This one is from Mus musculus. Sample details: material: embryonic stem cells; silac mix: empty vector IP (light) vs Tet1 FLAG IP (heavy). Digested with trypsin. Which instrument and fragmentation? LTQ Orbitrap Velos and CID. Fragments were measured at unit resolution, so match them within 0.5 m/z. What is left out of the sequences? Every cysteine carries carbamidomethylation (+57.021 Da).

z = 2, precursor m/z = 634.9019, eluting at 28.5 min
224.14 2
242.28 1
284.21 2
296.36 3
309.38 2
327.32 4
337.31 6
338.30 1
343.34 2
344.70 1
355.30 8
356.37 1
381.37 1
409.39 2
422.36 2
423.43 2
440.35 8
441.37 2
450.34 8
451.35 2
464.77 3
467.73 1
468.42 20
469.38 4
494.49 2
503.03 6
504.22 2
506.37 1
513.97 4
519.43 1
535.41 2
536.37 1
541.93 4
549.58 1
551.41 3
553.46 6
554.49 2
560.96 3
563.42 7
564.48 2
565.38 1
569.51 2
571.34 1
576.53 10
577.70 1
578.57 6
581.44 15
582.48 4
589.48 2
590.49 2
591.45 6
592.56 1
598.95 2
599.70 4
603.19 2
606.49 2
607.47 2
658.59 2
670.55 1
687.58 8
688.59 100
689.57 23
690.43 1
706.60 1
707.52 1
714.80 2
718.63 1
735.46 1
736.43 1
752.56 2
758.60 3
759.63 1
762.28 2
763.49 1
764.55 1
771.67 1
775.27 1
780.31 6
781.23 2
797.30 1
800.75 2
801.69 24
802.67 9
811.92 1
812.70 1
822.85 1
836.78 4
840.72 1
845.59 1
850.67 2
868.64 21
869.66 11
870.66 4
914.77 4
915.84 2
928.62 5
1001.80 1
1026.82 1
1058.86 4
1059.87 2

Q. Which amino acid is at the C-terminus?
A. Arginine, R.

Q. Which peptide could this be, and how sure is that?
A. IPGSIIPPPLVR[Label:13C(6)15N(4)] (very high, 99%)

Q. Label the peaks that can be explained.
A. y6 at 688.59, y7 at 801.69, y6 isotope at 689.57, b5 at 468.42, b6 at 581.44, y7 isotope at 802.67, b5-H2O at 450.34, b4 at 355.30, a5 at 440.35, b6-H2O at 563.42, y11++ at 578.57, a6 at 553.46, b4-H2O at 337.31, y5 at 591.45, y8 at 914.77, y10 at 1058.86, b5 isotope at 469.38, b6 isotope at 582.48, a4 at 327.32, y10 isotope at 1059.87, b6-H2O isotope at 564.48, b5-H2O isotope at 451.35, y8 isotope at 915.84, y5 isotope at 592.56, b4 isotope at 356.37

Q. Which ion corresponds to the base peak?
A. m/z 688.59 is assigned as y6, that is, the last 6 residues (PPPLVR), charge 1+.